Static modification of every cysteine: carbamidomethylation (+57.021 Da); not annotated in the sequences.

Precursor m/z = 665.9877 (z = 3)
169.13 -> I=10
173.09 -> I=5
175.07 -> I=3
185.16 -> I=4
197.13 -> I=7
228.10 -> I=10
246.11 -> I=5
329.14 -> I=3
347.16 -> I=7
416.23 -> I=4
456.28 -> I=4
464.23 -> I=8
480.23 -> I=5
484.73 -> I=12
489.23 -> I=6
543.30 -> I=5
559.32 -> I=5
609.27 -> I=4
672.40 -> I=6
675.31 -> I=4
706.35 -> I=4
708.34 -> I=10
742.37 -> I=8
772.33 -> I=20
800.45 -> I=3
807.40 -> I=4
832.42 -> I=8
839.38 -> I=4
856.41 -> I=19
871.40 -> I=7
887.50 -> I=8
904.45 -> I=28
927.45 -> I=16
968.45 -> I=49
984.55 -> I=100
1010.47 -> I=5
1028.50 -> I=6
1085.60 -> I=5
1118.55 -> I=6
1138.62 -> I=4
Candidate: KVEVNGDNATPVYEWM[Oxidation]K (secure, 99%)
Mods: oxidation on M16; Calculated mass: 1994.9408 Da; Precursor error: +0.2 ppm; Matched intensity: 50%; Backbone bonds with an ion: 9 of 16; Protein match: Glutathione peroxidase (SMACR_06594, A0A8S8ZXK0); Position in protein: 158-174; Precursor neutral mass: 1994.941 Da; Order not shown by the fragments: K1-V4, N5-D7, W15-K17
Assignments:
480.23 → y3
609.27 → y4
772.33 → y5
871.40 → y6
968.45 → y7
484.73 → y7^2+
456.28 → b4
742.37 → b7
856.41 → b8
927.45 → b9
464.23 → b9^2+
1028.50 → b10
416.23 → y3-64
708.34 → y5-64
807.40 → y6-64
904.45 → y7-64
839.38 → b8-17
489.23 → int. PVYE
675.31 → int. PVYEW
Another precursor seems to contribute: SSATPSQLEALAR (2+), giving b2 175.07, b3 246.11, b4 347.16, y6 672.40, y8 887.50, y9 984.55

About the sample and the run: Sampled organism(s): Sordaria macrospora. The sample: strain: R19027 (wild type); genotype: wild type; genome: PRJNA391581; material: mycelium; time: 7 days; medium: BMM liquid medium; method: trypsin digestion, pH 8. The protein sample was treated with trypsin for digestion.